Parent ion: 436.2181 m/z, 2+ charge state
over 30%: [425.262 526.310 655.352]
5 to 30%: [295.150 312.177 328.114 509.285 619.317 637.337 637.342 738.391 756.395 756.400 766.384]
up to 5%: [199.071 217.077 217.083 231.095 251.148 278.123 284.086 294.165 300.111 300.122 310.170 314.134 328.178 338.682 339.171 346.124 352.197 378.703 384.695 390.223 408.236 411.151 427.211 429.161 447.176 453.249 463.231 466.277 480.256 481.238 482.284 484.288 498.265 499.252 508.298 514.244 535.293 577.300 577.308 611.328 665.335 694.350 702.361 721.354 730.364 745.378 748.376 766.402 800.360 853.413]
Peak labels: 199.071 b2-H2O | 217.083 b2 | 231.095 int TE | 251.148 int LH | 294.165 y2-H2O | 295.150 y2-NH3 | 312.177 y2 | 328.114 b3-H2O | 328.178 y5++ | 346.124 b3 | 352.197 int TLH | 378.703 y6++ | 408.236 y3-NH3 | 425.262 y3 | 427.211 precursor-H2O++ | 429.161 b4-H2O | 447.176 b4 | 481.238 int ETLH | 508.298 y4-H2O | 509.285 y4-NH3 | 526.310 y4 | 637.342 y5-H2O | 655.352 y5 | 738.391 y6-H2O | 756.400 y6
Matches:
#1 DTETLHR: 99%
Mods: none
Precursor error: +2.4 ppm
Matched intensity: 75%
Protein: Methyltransferase (CCNA_01415, A0A0H3C813)
Stretches of unproven order: H6-R7

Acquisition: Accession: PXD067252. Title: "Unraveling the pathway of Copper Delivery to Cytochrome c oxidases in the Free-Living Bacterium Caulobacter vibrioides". Sample species: Caulobacter vibrioides NA1000. Conditions of this sample: strain: NA1000; material: whole cells. The protein sample was treated with trypsin for digestion. For these measurements the instrument was timsTOF Pro.